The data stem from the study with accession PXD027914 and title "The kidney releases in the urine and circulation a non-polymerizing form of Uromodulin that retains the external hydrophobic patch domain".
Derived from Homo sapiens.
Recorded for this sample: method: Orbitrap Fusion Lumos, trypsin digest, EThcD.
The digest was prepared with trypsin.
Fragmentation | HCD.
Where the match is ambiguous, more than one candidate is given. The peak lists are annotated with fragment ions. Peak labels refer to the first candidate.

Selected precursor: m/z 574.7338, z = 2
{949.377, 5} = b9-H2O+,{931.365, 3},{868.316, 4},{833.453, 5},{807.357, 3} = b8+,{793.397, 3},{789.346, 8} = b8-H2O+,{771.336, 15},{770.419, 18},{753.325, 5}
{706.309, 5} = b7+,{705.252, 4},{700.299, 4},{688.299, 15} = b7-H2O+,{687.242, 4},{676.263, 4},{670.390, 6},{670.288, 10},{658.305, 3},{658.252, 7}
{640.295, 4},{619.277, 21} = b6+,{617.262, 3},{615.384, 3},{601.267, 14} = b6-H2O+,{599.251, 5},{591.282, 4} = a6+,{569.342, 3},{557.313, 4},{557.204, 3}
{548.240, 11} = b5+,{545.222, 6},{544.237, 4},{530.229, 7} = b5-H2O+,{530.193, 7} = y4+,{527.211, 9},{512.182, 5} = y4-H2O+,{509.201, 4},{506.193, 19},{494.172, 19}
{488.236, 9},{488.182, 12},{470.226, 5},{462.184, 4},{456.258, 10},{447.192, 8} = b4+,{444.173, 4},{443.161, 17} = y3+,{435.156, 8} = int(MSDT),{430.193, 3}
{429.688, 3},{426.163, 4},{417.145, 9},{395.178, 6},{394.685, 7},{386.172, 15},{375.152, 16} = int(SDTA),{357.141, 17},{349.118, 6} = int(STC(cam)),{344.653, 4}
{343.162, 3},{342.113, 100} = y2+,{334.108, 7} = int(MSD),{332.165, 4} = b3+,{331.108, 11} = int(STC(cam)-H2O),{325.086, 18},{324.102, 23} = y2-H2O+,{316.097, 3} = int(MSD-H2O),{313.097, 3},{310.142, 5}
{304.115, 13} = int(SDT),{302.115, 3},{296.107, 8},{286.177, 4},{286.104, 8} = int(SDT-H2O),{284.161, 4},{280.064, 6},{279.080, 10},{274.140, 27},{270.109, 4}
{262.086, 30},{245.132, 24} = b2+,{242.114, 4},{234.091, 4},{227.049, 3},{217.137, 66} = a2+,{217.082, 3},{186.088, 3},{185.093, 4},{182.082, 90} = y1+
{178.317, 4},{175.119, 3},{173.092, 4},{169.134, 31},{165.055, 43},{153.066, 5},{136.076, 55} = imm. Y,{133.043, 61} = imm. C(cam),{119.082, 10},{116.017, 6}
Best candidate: IMSDTASTC(cam)Y, probability 99%
Mods: carbamidomethylation on C9 | Chemical formula: C46H73N11O19S2 | Monoisotopic mass: 1147.4526 Da | Bond coverage: 8 of 9 | Precursor neutral mass: 1147.453 Da | Cleavage: one end was not made by the enzyme | Order not shown by the fragments: I1-M2